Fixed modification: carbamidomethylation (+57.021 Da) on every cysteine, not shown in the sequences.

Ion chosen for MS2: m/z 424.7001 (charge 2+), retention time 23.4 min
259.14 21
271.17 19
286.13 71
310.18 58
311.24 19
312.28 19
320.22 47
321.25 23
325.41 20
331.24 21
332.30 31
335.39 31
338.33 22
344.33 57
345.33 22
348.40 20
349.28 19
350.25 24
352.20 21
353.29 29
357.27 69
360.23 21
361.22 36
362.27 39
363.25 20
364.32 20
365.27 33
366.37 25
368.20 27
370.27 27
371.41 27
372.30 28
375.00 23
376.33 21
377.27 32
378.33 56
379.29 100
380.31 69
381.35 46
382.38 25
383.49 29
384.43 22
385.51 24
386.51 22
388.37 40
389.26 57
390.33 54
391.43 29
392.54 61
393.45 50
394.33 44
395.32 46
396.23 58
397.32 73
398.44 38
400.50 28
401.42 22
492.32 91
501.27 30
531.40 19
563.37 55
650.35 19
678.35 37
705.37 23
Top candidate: [Delta:H(2)C(2)]-SGDAAM[Oxidation]VR
Confidence: 0.35
Also possible: another sequence or form (0.65)
Neutral mass: 847.386 Da
Fragment matches:
y4 492.32
y5 563.37
y6 678.35
y7(2+) 368.20
b3 286.13
b4 357.27

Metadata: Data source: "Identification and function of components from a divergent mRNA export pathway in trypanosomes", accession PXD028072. The sample is from Trypanosoma cruzi Dm28c. Recorded for this sample: strain: Dm28c; genotype: wild type. Protease used: trypsin. What were the spectra measured on? LTQ Orbitrap XL ETD. Fragment tolerance: 0.5 m/z.